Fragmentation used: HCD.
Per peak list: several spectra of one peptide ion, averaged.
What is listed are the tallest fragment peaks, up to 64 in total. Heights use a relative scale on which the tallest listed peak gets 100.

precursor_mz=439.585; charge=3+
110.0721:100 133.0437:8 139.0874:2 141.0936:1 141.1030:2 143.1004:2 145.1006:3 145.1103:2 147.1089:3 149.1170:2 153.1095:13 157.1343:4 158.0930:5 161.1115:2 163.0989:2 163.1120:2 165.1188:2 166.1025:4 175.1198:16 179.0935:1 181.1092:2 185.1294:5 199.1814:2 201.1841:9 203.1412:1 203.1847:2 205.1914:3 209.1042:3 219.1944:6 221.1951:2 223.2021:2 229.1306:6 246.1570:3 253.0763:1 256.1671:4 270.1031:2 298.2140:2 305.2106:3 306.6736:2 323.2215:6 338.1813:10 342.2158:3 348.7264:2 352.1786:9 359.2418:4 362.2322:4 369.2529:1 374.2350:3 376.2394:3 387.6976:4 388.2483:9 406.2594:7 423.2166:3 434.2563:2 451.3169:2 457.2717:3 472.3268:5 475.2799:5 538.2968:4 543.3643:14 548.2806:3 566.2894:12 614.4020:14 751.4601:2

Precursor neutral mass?
Mass (neutral) 1315.733 Da, computed as (m/z − 1.00728) × 3.

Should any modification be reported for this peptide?
Yes, it bears an iTRAQ 8-plex tag on the N-terminus and carbamidomethylation on C2.

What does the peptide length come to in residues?
9 amino acid residues.

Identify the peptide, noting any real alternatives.
(itraq8)-TC(cam)HAAIIAR (0.99)

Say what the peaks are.
imm(H) (110.0721) | y1 (175.1198) | y6 (614.4020) | y5 (543.3643) | b2 (566.2894) | b3²⁺ (352.1786) | imm(C(cam)) (133.0437) | b1 (406.2594) | y2-NH3 (229.1306) | y4 (472.3268) | internal AI (185.1294) | y1-NH3 (158.0930) | internal AAI (256.1671) | a2 (538.2968) | b4²⁺ (387.6976) | y3 (359.2418) | internal AI-CO (157.1343) | y3-NH3 (342.2158) | b5²⁺ (423.2166) | internal HA (209.1042) | cleaved tag (305.2106) | b2-H2O (548.2806) | y2 (246.1570) | y7 (751.4601) | internal AII (298.2140) | internal HA-CO (181.1092) | internal AAII (369.2529)

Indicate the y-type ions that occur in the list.
y1, y2, y3, y4, y5, y6 and y7.

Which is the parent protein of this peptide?
Phosphoenolpyruvate synthase (ppsA, P23538), residues 419 to 427.